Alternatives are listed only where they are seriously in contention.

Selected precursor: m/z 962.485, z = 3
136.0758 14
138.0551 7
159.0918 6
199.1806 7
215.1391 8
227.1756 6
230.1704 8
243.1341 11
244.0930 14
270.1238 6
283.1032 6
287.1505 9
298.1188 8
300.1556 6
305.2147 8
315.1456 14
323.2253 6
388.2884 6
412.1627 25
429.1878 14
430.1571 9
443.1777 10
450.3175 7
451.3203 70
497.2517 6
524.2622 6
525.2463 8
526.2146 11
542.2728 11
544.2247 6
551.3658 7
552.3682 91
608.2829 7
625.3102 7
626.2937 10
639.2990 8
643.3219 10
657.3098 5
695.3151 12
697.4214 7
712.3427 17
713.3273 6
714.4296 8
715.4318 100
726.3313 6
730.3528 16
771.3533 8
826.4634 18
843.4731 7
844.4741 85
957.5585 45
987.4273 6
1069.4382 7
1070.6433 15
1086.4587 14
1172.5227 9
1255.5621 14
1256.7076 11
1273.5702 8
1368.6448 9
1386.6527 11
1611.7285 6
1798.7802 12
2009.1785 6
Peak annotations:
y1 +K[TMTpro]: 451.3203
y2 +T: 552.3682
y3 +Y: 715.4318
y4 +E: 844.4741
y5 +L: 957.5585
y6 +L: 1070.6433
y8 +GE: 1256.7076
b2 +QW: 315.1456
b3 +N: 429.1878
b4 +L: 542.2728
b5 +T: 643.3219
b6 +S: 730.3528
b10: 1172.5227
b11 +T: 1273.5702
b12 +L: 1386.6527
y3-H2O: 697.4214
y4-H2O: 826.4634
b2-NH3: 298.1188
b3-NH3: 412.1627
b4-H2O: 524.2622
b4-NH3: 525.2463
b5-H2O: 625.3102
b5-NH3: 626.2937
b6-H2O: 712.3427
b6-NH3: 713.3273
b11-H2O: 1255.5621
b12-H2O: 1368.6448
b14-H2O: 1611.7285
b16-NH3: 1798.7802
a2: 287.1505
int. LL-CO: 199.1806
int. LT: 215.1391
int. LL: 227.1756
int. EL: 243.1341
int. NE: 244.0930
int. GEL: 300.1556
int. NEGE: 430.1571
int. PSEE: 443.1777
int. PSEET: 544.2247
int. PSEETL: 657.3098
immonium Y: 136.0758
immonium W: 159.0918
tag ion: 305.2147
Proposed peptide: QWNLTSPSEETLNEGELLEYTK[TMTpro]
Probability: 99%
Other contenders: none
PTMs: a TMTpro tag on K22; Chemical formula: C121[13C]7H198N28[15N]2O45; Intensity explained: 83%; Backbone bonds with an ion: 15 of 21; Organism: Rattus norvegicus

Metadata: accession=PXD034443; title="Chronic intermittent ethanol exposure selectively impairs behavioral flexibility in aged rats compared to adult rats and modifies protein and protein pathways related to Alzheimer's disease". The origin of the sample is Rattus norvegicus. Recorded for this sample: material: hippocampus; time: young adult (8 weeks old at start); tmt mix: ethanol gavage and water gavage rats; fraction: 11. Peptides were generated by digestion with trypsin. Run on Q Exactive HF.